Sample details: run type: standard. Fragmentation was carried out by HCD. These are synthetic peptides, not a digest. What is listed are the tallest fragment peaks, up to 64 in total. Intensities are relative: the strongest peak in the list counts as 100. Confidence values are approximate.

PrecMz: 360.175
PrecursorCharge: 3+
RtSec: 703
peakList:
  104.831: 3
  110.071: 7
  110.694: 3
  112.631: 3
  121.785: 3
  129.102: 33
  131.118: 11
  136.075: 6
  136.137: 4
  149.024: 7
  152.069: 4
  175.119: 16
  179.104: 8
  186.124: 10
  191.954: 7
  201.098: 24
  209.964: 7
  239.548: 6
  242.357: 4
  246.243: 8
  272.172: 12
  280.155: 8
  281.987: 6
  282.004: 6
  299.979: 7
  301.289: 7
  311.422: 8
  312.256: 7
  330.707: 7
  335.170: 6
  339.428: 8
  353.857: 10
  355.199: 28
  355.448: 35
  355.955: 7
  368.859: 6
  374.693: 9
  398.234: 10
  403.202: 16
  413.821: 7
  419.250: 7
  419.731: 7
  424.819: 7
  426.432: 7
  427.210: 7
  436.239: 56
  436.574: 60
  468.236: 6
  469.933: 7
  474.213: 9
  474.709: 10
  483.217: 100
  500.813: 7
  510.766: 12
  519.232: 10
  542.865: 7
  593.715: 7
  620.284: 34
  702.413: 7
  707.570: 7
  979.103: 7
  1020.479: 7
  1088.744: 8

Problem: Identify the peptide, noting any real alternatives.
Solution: LC[Carbamidomethyl]GKTSC[Carbamidomethyl]PR
Confidence: 99%
Lower-ranked matches: -

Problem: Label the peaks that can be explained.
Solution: 175.119 is y1 | 272.172 is y2 | 374.693 is y6^2 | 403.202 is y7^2 | 474.213 is y8-18^2 | 474.709 is y8-17^2 | 483.217 is y8^2 | 519.232 is y4 | 620.284 is y5